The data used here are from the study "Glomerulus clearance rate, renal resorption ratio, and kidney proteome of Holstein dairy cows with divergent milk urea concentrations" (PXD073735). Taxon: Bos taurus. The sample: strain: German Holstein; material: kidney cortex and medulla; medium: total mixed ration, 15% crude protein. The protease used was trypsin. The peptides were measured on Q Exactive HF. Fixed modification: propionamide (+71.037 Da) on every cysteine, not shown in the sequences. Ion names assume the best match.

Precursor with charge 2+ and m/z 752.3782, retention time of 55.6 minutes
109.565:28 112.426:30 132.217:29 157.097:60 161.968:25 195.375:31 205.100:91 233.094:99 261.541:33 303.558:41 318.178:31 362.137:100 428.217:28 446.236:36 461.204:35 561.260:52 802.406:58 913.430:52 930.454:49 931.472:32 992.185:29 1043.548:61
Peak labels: 362.137 -> b3; 233.094 -> b2; 205.100 -> a2; 1043.548 -> y9; 802.406 -> y7; 913.430 -> y8-NH3; 561.260 -> y5; 930.454 -> y8; 446.236 -> y4; 461.204 -> b4; 318.178 -> y3
Putative peptide: TMEVLQLQDQGNK
Confidence: very strong
Also possible: -
Modified residues: none | Theoretical neutral mass: 1502.7399 Da | Error: +1.3 ppm | Explained intensity: 65% | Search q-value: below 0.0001 | Taxon: Bos taurus | Precursor neutral mass: 1502.742 Da | Order taken from the database: T1-M2, L7-Q8, G11-K13